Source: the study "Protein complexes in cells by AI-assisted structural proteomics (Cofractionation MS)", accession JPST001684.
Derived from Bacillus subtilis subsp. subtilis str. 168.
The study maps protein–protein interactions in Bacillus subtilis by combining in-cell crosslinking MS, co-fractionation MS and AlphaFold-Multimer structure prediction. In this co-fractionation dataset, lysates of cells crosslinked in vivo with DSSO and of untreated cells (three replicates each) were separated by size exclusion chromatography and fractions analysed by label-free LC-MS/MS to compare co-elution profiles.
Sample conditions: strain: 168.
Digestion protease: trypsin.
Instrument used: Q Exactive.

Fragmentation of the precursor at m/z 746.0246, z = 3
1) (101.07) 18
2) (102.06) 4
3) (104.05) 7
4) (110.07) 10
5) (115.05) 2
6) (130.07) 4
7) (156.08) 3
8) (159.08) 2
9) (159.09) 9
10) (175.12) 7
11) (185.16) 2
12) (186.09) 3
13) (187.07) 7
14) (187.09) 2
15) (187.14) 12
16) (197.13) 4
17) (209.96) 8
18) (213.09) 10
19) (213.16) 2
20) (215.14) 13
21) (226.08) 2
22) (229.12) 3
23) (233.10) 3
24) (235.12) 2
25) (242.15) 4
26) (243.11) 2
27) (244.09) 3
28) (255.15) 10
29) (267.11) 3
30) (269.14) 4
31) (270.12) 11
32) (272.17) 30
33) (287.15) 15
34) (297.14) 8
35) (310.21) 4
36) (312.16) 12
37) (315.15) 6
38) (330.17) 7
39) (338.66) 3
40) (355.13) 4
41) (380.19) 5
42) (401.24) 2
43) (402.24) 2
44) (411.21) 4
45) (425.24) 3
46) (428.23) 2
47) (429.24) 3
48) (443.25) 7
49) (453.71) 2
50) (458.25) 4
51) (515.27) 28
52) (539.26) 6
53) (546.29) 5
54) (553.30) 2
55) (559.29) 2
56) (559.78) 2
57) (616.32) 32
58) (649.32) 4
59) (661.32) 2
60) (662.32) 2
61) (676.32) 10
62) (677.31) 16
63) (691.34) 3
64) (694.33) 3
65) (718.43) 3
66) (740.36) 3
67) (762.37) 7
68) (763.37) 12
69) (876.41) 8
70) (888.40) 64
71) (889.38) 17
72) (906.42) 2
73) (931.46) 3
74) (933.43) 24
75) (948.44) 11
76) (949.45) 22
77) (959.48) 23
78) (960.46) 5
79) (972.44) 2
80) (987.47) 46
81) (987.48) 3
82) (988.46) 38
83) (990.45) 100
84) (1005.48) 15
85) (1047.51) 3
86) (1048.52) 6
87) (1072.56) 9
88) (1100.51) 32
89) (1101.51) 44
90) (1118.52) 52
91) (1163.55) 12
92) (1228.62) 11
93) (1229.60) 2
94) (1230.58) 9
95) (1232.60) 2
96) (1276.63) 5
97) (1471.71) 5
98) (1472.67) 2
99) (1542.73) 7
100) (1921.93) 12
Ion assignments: [(175.12, "y(1)"), (272.17, "y(2)"), (458.25, "y(3)"), (515.27, "y(4)"), (616.32, "y(5)"), (876.41, "y(7)"), (933.43, "y(8)"), (990.45, "y(9)"), (1118.52, "y(10)"), (1542.73, "y(14)"), (1921.93, "y(17)"), (315.15, "b(2)"), (428.23, "b(3)"), (694.33, "b(5)"), (906.42, "b(7)"), (453.71, "b(7)++"), (1005.48, "b(8)"), (559.78, "b(9)++"), (255.15, "y(2)-NH3"), (972.44, "y(9)-H2O"), (763.37, "y(14)-NH3++"), (297.14, "b(2)-H2O"), (539.26, "b(4)-H2O"), (676.32, "b(5)-H2O"), (677.31, "b(5)-NH3"), (338.66, "b(5)-H2O++"), (888.40, "b(7)-H2O"), (889.38, "b(7)-NH3"), (987.47, "b(8)-H2O"), (988.46, "b(8)-NH3"), (1228.62, "b(10)-H2O"), (1229.60, "b(10)-NH3"), (1471.71, "b(13)-H2O"), (1472.67, "b(13)-NH3"), (101.07, "a(1)"), (287.15, "a(2)"), (740.36, "precursor-NH3+++"), (115.05, "int(GG)"), (159.08, "int(TG)"), (185.16, "int(VI-CO)"), (186.09, "int(QG)"), (187.07, "int(GE)"), (213.09, "int(PD)"), (213.16, "int(VI)"), (226.08, "int(GGE-H2O)"), (233.10, "int(MT)"), (235.12, "int(HP)"), (242.15, "int(IQ)"), (243.11, "int(QGG)"), (244.09, "int(GGE)"), (267.11, "int(EH)"), (312.16, "int(PDV)"), (380.19, "int(IEH)"), (425.24, "int(PDVI)"), (553.30, "int(PDVIQ)"), (102.06, "Imm-E"), (104.05, "Imm-M"), (110.07, "Imm-H"), (159.09, "Imm-W")]
ID: QWIEHPDVIQGGEMTGWPR (0.99)
Chemical formula: C100H146N28O29S
Monoisotopic mass: 2235.0531 Da
Precursor mass error: -0.5 ppm
Bonds covered: 14 of 18
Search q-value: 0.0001
Protein match: Putative adenine deaminase YerA (yerA, O34909)
Residues: 167-185
Protein's organism: Bacillus subtilis
Observed mass: 2235.052 Da